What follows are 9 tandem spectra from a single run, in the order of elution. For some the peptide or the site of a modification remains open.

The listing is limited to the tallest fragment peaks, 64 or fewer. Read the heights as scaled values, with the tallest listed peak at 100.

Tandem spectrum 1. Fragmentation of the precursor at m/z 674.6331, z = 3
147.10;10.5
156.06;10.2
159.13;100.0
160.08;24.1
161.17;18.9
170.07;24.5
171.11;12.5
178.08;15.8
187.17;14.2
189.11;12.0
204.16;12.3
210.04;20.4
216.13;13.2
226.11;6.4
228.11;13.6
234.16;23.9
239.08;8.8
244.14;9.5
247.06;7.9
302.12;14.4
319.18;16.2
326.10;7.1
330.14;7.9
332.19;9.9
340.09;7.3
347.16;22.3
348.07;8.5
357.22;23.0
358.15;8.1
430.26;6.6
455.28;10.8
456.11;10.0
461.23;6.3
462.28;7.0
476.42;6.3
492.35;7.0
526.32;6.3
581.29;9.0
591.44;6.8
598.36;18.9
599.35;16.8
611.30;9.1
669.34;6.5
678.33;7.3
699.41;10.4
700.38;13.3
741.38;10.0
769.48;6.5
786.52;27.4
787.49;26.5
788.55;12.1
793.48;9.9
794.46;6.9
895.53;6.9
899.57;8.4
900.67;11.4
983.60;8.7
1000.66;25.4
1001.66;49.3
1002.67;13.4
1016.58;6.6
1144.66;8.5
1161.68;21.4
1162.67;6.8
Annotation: 147.10 y1+ | 234.16 y2+ | 347.16 y3+ | 476.42 y4+ | 591.44 y5+ | 678.33 y6+ | 793.48 y7+ | 189.11 b2+ | 159.13 b3++ | 430.26 b4+ | 330.14 y3-NH3+
Peptide: TSQLTDHSEETN(deam)SDELSK - 0.90
Precursor mass error: +3.2 ppm
Explained intensity: 24%
Stretches of unproven order: T1-S2, T5-T11

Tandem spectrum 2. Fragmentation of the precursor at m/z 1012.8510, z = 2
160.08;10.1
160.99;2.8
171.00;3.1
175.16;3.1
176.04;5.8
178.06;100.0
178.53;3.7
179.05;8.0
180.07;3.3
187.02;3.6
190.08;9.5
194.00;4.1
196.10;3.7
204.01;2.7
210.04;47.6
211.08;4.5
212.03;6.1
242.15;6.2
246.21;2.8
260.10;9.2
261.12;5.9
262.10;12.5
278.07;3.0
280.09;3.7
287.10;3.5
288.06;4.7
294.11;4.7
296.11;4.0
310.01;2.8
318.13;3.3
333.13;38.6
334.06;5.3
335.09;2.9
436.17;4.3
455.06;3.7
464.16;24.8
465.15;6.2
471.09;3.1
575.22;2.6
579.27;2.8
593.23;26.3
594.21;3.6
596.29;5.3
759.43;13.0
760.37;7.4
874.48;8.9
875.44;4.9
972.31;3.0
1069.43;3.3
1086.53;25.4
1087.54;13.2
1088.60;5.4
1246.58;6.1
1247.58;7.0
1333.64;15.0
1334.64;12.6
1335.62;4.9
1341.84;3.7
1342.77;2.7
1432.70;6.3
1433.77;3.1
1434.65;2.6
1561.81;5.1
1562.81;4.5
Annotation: 175.16 y1+ | 596.29 y4+ | 759.43 y5+ | 874.48 y6+ | 1086.53 y8+ | 1246.58 y9+ | 1333.64 y10+ | 1432.70 y11+ | 1561.81 y12+ | 333.13 b2+ | 464.16 b3+ | 593.23 b4+ | 579.27 y4-NH3+ | 1069.43 y8-NH3+ | 575.22 b4-H2O+ | 190.08 a1+ | 436.17 a3+ | 465.15 b3+ isotope | 594.21 b4+ isotope | 760.37 y5+ isotope | 875.44 y6+ isotope | 1087.54 y8+ isotope | 1334.64 y10+ isotope | 1433.77 y11+ isotope | 1562.81 y12+ isotope
Peptide: (cam)-C(cam)DMEVSC(cam)PDDYTC(cam)C(cam)R - 0.65 / C(cam)D(cam)MEVSC(cam)PDDYTC(cam)C(cam)R - 0.05 / something else - 0.30
Same sequence; the site is what is uncertain.

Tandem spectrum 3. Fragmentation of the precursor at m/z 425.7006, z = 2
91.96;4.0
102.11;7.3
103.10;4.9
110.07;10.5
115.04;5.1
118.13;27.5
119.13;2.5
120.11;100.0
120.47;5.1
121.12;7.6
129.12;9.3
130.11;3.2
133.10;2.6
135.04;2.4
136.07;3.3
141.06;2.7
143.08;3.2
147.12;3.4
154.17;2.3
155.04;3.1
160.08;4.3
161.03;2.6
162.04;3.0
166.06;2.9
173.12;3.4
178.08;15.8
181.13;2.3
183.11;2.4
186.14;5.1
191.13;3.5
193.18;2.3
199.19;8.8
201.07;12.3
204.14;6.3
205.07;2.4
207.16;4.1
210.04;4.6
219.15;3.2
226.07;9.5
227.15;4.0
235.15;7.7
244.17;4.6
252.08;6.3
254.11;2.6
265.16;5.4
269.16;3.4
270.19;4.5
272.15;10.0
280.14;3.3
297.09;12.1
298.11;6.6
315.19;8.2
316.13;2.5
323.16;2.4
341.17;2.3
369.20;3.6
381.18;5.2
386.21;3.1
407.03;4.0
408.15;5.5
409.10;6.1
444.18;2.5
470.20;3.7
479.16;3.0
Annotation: 118.13 y1+ | 265.16 y2+ | 244.17 b2+ | 315.19 b3+ | 444.18 b4+ | 226.07 b2-H2O+ | 297.09 b3-H2O+ | 102.11 a1+ | 120.11 immonium F
Peptide: ENAEAAFV - 0.95
Precursor mass error: -0.2 ppm
Explained intensity: 41%
Stretches of unproven order: E1-N2

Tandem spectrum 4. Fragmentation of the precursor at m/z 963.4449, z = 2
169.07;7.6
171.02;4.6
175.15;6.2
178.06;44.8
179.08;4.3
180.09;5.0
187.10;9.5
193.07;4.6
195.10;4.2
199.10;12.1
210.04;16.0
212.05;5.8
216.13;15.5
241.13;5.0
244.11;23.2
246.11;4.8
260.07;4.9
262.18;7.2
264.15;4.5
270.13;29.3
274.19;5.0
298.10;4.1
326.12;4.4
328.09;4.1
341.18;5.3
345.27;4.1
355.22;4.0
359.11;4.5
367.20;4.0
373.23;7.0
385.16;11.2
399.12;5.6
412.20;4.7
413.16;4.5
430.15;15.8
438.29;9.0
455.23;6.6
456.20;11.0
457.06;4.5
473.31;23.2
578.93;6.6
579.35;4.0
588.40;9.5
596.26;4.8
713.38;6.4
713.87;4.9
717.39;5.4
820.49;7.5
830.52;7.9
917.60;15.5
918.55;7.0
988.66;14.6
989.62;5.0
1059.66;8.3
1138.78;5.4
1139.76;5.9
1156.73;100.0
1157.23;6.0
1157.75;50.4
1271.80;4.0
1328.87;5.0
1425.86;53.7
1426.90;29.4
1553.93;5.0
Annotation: 175.15 y1+ | 246.11 y2+ | 588.40 y5+ | 717.39 y6+ | 830.52 y7+ | 917.60 y8+ | 988.66 y9+ | 1059.66 y10+ | 1156.73 y11+ | 578.93 y11++ | 1271.80 y12+ | 1328.87 y13+ | 1425.86 y14+ | 713.38 y14++ | 1553.93 y16+ | 244.11 b2+ | 373.23 b3+ | 430.15 b4+ | 341.18 y3-H2O+ | 455.23 y4-H2O+ | 456.20 y4-NH3+ | 1138.78 y11-H2O+ | 1139.76 y11-NH3+ | 355.22 b3-H2O+ | 412.20 b4-H2O+ | 216.13 a2+ | 345.27 a3+ | 473.31 y4+ or a5+ | 457.06 y4-NH3+ isotope | 918.55 y8+ isotope | 989.62 y9+ isotope | 1426.90 y14+ isotope
Peptide: (cam)-GEEGAPGDPAASLEDNLAR - 0.45 / GE(cam)EGAPGDPAASLEDNLAR - 0.15 / GEE(cam)GAPGDPAASLEDNLAR - 0.10 / something else - 0.30
Same sequence; the site is what is uncertain.

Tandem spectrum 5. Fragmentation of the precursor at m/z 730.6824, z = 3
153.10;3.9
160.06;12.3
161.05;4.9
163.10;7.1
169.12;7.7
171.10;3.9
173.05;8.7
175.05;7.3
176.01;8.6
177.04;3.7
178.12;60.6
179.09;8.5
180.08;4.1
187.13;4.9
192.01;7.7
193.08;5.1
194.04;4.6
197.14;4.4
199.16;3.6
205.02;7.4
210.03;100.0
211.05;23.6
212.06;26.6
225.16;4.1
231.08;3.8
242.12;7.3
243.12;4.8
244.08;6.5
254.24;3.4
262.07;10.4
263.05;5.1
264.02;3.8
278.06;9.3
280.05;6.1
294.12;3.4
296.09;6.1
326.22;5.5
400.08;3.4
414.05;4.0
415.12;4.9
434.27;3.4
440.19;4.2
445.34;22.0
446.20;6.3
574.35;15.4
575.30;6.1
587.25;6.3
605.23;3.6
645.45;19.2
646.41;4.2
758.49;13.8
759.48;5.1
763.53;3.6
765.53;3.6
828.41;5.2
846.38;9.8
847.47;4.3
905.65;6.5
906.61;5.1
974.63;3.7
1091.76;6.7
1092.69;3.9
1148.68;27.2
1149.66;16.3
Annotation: 445.34 y5+ | 574.35 y6+ | 645.45 y7+ | 758.49 y8+ | 905.65 y9+ | 1091.76 y11+ | 1148.68 y12+ | 846.38 b8+ | 225.16 b2-NH3+ | 326.22 b3-NH3+ | 828.41 b8-H2O+ | 446.20 y5+ isotope | 575.30 y6+ isotope | 646.41 y7+ isotope | 759.48 y8+ isotope | 847.47 b8+ isotope | 1092.69 y11+ isotope | 1149.66 y12+ isotope
Peptide: IQTADDSDPVGGEFLAEGGGVR - 0.99
Precursor mass error: +0.8 ppm
Explained intensity: 29%
Stretches of unproven order: I1-D8, P9-V10, G12-E13, G18-R22

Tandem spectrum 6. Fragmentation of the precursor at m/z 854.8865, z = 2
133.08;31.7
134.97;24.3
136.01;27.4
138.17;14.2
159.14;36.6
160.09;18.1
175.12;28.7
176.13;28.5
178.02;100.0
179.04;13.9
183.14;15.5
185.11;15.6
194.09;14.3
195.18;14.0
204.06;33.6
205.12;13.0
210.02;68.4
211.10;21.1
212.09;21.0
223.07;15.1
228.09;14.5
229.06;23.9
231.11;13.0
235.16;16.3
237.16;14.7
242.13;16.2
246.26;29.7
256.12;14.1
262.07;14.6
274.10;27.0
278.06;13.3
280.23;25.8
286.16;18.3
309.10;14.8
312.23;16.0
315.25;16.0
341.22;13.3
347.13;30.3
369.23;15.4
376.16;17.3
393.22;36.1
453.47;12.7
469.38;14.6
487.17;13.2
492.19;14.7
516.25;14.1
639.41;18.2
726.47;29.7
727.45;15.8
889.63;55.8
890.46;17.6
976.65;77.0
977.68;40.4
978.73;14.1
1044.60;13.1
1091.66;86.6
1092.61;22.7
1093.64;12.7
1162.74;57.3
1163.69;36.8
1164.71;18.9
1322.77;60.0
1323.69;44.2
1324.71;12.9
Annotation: 175.12 y1+ | 246.26 y2+ | 393.22 y3+ | 492.19 y4+ | 639.41 y5+ | 726.47 y6+ | 889.63 y7+ | 976.65 y8+ | 1091.66 y9+ | 1162.74 y10+ | 1322.77 y11+ | 229.06 b2+ | 286.16 b3+ | 369.23 b4-H2O+ | 136.01 immonium Y | 727.45 y6+ isotope | 890.46 y7+ isotope | 977.68 y8+ isotope | 1092.61 y9+ isotope | 1163.69 y10+ isotope | 1323.69 y11+ isotope
Peptide: LDGTC(cam)ADSYSFVFAR - 0.99
Precursor mass error: +1.3 ppm
Explained intensity: 46%
Stretches of unproven order: L1-D2

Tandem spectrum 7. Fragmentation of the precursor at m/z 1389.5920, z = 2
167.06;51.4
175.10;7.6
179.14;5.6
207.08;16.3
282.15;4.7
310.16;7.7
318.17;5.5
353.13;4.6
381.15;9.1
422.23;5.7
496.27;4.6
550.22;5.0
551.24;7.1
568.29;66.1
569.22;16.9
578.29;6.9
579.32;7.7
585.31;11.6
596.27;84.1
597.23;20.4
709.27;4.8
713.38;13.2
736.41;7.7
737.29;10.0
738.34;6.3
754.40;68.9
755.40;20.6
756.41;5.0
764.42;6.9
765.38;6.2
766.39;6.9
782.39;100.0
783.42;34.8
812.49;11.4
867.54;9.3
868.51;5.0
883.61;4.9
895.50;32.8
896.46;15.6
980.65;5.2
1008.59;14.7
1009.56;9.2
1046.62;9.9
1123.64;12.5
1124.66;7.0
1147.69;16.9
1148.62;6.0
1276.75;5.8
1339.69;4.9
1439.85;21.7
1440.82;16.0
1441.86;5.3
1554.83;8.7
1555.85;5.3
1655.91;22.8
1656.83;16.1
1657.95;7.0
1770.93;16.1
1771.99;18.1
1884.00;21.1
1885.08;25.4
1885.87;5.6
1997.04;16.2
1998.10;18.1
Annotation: 175.10 y1+ | 422.23 y3+ | 585.31 y4+ | 713.38 y5+ | 812.49 y6+ | 883.61 y7+ | 1046.62 y8+ | 1147.69 y9+ | 1276.75 y10+ | 1439.85 y11+ | 1554.83 y12+ | 1655.91 y13+ | 1770.93 y14+ | 1884.00 y15+ | 1997.04 y16+ | 596.27 b5+ | 782.39 b6+ | 895.50 b7+ | 1008.59 b8+ | 1123.64 b9+ | 1339.69 b11+ | 318.17 y2-NH3+ | 578.29 b5-H2O+ | 579.32 b5-NH3+ | 764.42 b6-H2O+ | 754.40 a6+ | 867.54 a7+ | 980.65 a8+ | 568.29 a5+ or y4-NH3+ | 597.23 b5+ isotope | 783.42 b6+ isotope | 896.46 b7+ isotope | 1009.56 b8+ isotope | 1124.66 b9+ isotope | 1148.62 y9+ isotope | 1440.82 y11+ isotope | 1555.85 y12+ isotope | 1656.83 y13+ isotope | 1771.99 y14+ isotope | 1885.08 y15+ isotope | 1998.10 y16+ isotope
Peptide: (cam)-GNDDHWIIDTDYETYAVQYSC(cam)R - 0.60 / GNDDH(cam)WIIDTDYETYAVQYSC(cam)R - 0.10 / something else - 0.30
Same sequence; the site is what is uncertain.

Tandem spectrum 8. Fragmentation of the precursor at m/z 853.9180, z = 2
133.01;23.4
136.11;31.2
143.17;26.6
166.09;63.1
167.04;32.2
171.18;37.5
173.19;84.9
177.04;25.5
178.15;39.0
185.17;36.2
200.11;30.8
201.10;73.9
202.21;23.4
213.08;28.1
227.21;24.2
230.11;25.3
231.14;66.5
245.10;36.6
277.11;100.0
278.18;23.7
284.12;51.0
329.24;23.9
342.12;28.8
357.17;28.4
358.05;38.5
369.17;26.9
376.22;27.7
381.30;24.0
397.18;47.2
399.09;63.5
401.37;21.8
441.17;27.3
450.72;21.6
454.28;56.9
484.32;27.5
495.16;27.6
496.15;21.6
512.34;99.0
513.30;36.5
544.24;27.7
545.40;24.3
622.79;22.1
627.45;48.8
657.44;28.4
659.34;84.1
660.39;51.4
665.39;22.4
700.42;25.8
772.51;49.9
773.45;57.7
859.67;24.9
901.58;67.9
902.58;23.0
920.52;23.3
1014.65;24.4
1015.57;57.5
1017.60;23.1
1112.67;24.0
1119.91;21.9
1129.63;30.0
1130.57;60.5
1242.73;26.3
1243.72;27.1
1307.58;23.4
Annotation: 166.09 y1+ | 213.08 b2+ | 342.12 b3+ | 399.09 b4+ | 512.34 b5+ | 659.34 b6+ | 772.51 b7+ | 1015.57 b9+ | 1129.63 b10+ | 1242.73 b11+ | 381.30 b4-H2O+ | 185.17 a2+ | 484.32 a5+ | 513.30 b5+ isotope
Peptide: DPEGLFLQDNIVAEF - 0.99
Precursor mass error: +0.9 ppm
Explained intensity: 27%
Stretches of unproven order: D1-P2, Q8-D9, V12-E14

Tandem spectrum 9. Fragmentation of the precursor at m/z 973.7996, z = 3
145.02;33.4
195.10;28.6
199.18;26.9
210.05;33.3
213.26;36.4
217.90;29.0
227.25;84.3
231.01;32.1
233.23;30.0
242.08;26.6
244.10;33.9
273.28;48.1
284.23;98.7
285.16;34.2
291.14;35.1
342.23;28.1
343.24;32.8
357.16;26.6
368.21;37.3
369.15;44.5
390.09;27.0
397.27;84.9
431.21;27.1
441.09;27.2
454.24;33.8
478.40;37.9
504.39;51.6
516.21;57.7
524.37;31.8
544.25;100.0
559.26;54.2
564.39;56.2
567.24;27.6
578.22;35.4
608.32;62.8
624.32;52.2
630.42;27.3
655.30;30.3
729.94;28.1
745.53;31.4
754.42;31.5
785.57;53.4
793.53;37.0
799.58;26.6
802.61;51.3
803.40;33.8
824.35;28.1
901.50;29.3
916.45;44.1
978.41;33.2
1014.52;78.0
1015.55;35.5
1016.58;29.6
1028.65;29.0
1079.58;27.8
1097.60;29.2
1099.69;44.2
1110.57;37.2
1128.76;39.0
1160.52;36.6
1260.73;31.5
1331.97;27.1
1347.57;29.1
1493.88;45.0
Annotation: 390.09 y4+ | 608.32 y6+ | 745.53 y7+ | 802.61 y8+ | 916.45 y9+ | 1160.52 y11+ | 1493.88 y14+ | 1347.57 y25++ | 227.25 b2+ | 284.23 b3+ | 397.27 b4+ | 544.25 b5+ | 785.57 b7+ | 1014.52 b9+ | 1028.65 y10-NH3+ | 199.18 a2+ | 630.42 y12++ or y18-H2O+++ | 1015.55 b9+ isotope
Peptide: PEGLFLQDNIVAEFSVDENGHMSATAK - 0.99
Precursor mass error: +0.5 ppm
Explained intensity: 37%
Stretches of unproven order: P1-E2, L6-Q7, D8-N9, I10-E13, F14-V16, D17-E18, M22-S23, A24-K27

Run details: Digestion: trypsin. Fragment ions were generated by HCD. Fragments were measured at unit resolution, so match them within 0.5 m/z.